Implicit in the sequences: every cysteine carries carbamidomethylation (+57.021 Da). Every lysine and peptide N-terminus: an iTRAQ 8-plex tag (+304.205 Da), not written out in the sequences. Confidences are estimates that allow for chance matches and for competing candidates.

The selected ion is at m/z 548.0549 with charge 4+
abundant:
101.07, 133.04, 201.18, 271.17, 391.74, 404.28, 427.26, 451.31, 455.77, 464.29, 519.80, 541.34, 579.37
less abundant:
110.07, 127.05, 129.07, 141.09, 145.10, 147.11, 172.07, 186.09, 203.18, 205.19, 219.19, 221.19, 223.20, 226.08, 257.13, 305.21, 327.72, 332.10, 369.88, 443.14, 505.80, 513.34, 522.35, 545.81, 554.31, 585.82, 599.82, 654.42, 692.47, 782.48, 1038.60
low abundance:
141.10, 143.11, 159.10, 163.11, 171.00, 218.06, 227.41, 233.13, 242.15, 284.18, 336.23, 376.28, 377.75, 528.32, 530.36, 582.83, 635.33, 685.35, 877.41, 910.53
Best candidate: VHIQAGQCGNQIGAK
How sure: about even, 50%
Other contenders: VHLQAGQCGNQIGAK [about even, 50%]
The I/L forms fit the peaks equally well.
Neutral mass: 2188.190 Da
Labelled peaks, taking the likeliest candidate: 101.07 is immonium Q, 110.07 is immonium H, 129.07 is int. AG, 133.04 is immonium C(cam), 172.07 is int. GN, 186.09 is int. GQ, 218.06 is int. CG, 242.15 is int. IQ, 257.13 is int. QAG, 271.17 is b2^2+, 305.21 is intact tag, 327.72 is b3^2+, 332.10 is int. CGN, 376.28 is a1, 391.74 is b4^2+, 404.28 is b1, 427.26 is b5^2+, 451.31 is y1, 455.77 is b6^2+, 513.34 is a2, 519.80 is b7^2+, 522.35 is y2, 541.34 is b2, 579.37 is y3, 599.82 is b8^2+, 654.42 is b3, 685.35 is b10^2+, 692.47 is y4, 782.48 is b4, 910.53 is b6, 1038.60 is b7

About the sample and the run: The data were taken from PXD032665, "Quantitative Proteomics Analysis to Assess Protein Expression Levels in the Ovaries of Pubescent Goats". Sample origin: Capra hircus. Sample details: strain: Anhui white goat; material: ovary; itraq mix: prepubertal and pubertal ovaries. Peptides were produced with trypsin as the protease. The peptides were measured on Q Exactive HF.